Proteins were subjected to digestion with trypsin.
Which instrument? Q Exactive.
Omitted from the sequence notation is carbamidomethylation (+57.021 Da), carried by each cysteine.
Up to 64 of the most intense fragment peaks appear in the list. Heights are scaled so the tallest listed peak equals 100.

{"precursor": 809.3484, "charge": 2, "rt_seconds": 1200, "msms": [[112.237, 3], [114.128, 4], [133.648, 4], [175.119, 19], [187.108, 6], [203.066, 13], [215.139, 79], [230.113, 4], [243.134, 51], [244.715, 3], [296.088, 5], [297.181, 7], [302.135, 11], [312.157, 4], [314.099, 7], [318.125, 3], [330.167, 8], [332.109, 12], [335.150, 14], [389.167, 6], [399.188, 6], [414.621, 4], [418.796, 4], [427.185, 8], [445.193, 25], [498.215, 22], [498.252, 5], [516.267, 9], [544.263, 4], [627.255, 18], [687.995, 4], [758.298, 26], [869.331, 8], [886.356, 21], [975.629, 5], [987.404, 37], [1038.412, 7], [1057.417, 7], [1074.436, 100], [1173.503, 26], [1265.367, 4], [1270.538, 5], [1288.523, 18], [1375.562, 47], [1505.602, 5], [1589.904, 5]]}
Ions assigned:
ion	m/z
y1	175.119
int. VS	187.108
int. SD	203.066
a2	215.139
int. TQ	230.113
b2	243.134
int. SDV	302.135
b3-H2O	312.157
int. ESD-H2O	314.099
y2-NH3	318.125
b3	330.167
int. ESD	332.109
y2	335.150
int. SDVS	389.167
b4-H2O	427.185
b4	445.193
y3	498.215
a5	516.267
b5	544.263
y4	627.255
y5	758.298
y6-NH3	869.331
y6	886.356
y7	987.404
y8-NH3	1057.417
y8	1074.436
y9	1173.503
y10	1288.523
y11	1375.562
ID: LESDVSTQMEYCR
Probability: 0.99
Elemental formula: C65H104N18O26S2
Mass error: +0.7 ppm
Matched intensity: 89%
Backbone bonds with an ion: 11 of 12
Observed mass: 1616.682 Da
Order not shown by the fragments: L1-E2